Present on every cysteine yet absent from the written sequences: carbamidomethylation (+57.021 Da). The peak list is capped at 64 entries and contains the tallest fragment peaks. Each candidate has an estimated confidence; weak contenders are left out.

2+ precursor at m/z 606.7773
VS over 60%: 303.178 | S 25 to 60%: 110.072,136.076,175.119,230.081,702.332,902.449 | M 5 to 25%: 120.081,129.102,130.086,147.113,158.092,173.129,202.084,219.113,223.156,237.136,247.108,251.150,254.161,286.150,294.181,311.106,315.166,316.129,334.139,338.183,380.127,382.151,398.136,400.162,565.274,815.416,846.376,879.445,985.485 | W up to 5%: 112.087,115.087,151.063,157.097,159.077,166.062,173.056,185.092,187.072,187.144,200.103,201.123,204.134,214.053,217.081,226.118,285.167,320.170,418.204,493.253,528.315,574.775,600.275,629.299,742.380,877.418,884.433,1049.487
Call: YM(ox)SIHFDQR (99%)
Modifications: oxidation on M2
Formula: C53H77N15O16S
Calculated monoisotopic mass: 1211.5393 Da
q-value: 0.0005
Precursor neutral mass: 1211.540 Da
What each peak is:
303.18: y2
702.33: y5
136.08: imm Y
110.07: imm H
902.45: y7
175.12: y1
120.08: imm F
565.27: y4
311.11: b2
400.16: int. HFD
247.11: b2-CH4SO
815.42: y6
380.13: b3-H2O
334.14: b3-CH4SO
286.15: y2-NH3
251.15: int. IH
398.14: b3
846.38: b7-CH4SO
338.18: int. SIH
173.13: int. SI-CO
158.09: y1-NH3
985.49: y8-CH4SO
223.16: int. IH-CO
418.20: y3
201.12: int. SI
285.17: y2-H2O
884.43: y7-H2O
112.09: imm R-NH3
574.78: p-CH4SO++
1049.49: y8
320.17: int. SIH-H2O

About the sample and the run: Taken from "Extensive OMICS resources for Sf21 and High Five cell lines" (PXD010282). Organisms in this study: Spodoptera frugiperda and Trichoplusia ni. The digest was prepared with trypsin. The software merged each recognised isotope cluster into one peak at charge 1.